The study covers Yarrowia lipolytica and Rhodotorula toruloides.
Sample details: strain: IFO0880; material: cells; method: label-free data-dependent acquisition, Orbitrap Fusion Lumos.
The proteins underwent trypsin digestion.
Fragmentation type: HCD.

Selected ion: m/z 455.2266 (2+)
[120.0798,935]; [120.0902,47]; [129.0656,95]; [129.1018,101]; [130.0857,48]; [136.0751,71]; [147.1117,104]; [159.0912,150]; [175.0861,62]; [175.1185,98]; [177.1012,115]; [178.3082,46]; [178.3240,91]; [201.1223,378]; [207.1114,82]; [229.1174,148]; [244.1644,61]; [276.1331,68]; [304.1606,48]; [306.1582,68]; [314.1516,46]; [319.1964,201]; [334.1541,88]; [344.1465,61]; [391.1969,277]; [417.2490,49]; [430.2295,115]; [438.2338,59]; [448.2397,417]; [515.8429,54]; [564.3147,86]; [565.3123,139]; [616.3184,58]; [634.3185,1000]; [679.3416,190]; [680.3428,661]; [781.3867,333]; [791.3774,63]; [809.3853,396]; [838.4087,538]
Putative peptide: AGFWETAK - 99%
Formula: C43H60N10O12; Calculated mass: 908.4392 Da; Precursor error: -0.6 ppm; Observed mass: 908.439 Da; Residues whose order the peaks leave open: T6-A7
Explained peaks: 120.0798: imm(F), 129.0656: b(2)+, 129.1018: y(1)-H2O+, 130.0857: y(1)-NH3+, 147.1117: y(1)+, 159.0912: imm(W), 201.1223: y(2)-NH3+, 276.1331: b(3)+, 306.1582: FW-CO internal, 319.1964: y(3)+, 334.1541: FW internal, 391.1969: y(6)++, 430.2295: y(4)-H2O+, 448.2397: y(4)+, 634.3185: y(5)+, 781.3867: y(6)+, 838.4087: y(7)+